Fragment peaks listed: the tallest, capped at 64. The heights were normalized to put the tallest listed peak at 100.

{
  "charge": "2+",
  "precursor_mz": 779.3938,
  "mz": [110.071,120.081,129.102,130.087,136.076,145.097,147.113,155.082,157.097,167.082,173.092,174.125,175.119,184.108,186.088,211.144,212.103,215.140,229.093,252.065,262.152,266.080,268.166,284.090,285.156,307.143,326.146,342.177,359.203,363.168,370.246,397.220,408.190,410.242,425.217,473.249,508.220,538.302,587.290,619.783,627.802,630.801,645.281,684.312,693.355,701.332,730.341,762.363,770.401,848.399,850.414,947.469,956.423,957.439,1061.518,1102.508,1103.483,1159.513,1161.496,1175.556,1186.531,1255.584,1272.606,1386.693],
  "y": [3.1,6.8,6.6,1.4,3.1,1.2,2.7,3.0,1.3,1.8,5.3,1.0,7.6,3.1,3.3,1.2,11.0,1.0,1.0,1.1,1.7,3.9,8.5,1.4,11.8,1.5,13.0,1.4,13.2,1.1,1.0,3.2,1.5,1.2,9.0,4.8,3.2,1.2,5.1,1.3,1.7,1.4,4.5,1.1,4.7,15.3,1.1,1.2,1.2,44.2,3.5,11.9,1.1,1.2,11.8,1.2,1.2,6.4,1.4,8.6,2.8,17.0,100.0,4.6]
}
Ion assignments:
mz,ion
120.081,imm. F
145.097,a2+
155.082,b2-H2O+
173.092,b2+
175.119,y1+
184.108,int PN-CO
211.144,int LP
212.103,int PN
215.140,int TL
229.093,int NN
262.152,y2+
268.166,b3-H2O+
326.146,int PNN
342.177,y3-NH3+
359.203,y3+
425.217,int PNNV
473.249,y4+
587.290,y5+
627.802,y11-H2O++
684.312,y6-NH3+
693.355,y12++
701.332,y6+
848.399,y7+
947.469,y8+
1061.518,y9+
1175.556,y10+
1255.584,y11-NH3+
1272.606,y11+
Proposed peptide: ATLPNNVFNNNPSR
Match confidence: confident, 99%
Calculated monoisotopic mass: 1556.7696 Da; Backbone bonds with an ion: 12 of 13; Protein match: small monomeric GTPase (NEMVEDRAFT_v1g227824, A7RER3); Protein positions: 195-208; Organism: Nematostella vectensis; Order taken from the database: A1-T2

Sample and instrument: Source species: Nematostella vectensis. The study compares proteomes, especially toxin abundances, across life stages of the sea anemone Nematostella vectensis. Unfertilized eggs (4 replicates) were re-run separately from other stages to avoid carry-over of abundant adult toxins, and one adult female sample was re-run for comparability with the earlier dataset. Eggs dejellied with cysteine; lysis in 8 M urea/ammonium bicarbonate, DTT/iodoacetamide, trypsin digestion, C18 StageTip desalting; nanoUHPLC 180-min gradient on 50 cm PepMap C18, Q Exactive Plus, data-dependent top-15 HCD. Peptides were produced with trypsin as the protease. Fragment m/z values are singly charged equivalents where a charge could be assigned, and as recorded otherwise.